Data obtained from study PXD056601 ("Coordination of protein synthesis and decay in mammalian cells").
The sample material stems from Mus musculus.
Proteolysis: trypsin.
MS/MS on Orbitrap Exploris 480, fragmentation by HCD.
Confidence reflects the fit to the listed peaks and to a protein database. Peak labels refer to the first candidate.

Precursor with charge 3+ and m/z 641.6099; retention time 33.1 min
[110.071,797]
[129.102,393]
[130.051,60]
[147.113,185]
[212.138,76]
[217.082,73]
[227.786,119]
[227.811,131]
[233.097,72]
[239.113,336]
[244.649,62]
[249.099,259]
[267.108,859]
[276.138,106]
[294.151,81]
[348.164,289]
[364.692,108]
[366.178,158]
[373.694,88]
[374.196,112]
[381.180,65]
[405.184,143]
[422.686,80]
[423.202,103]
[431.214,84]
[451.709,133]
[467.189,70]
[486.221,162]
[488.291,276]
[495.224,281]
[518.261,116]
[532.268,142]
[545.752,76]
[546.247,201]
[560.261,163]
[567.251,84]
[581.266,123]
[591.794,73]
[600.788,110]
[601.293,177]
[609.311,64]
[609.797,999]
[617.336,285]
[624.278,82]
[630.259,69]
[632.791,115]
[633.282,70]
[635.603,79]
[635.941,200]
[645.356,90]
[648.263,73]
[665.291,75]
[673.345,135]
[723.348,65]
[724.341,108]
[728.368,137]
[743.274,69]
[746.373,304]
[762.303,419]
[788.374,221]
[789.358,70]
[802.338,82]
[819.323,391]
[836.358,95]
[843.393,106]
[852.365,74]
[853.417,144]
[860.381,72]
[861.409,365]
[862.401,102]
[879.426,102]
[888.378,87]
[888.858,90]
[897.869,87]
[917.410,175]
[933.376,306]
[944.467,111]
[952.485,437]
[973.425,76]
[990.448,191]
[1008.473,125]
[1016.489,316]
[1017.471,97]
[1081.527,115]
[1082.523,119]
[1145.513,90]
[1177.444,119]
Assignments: {"y1": 147.113, "y4": 488.291, "y4^2": 244.649, "y5": 617.336, "y6": 746.373, "y6^2": 373.694, "y7": 861.409, "y7^2": 431.214, "y8": 990.448, "y10^2": 581.266, "b6": 762.303, "b7": 819.323, "b8": 933.376, "b8^2": 467.189, "b10": 1177.444, "b15^2": 888.858, "y1-18": 129.102, "y6-18": 728.368, "y6-18^2": 364.692, "y7-18": 843.393, "y7-17^2": 422.686, "y8-17": 973.425, "b5-17": 630.259, "a2": 233.097, "precursor-18^3": 635.603, "precursor-17^3": 635.941}
Hits:
  MERETN[Deamidated]GNEDEEGRQK - high, 90%
Formula: C73H119N25O34S; Matched intensity: 32%; Cleavages seen: 8 of 15; Protein match: Probable ATP-dependent RNA helicase DDX23 (Ddx23, D3Z0M9); Measured neutral mass: 1921.808 Da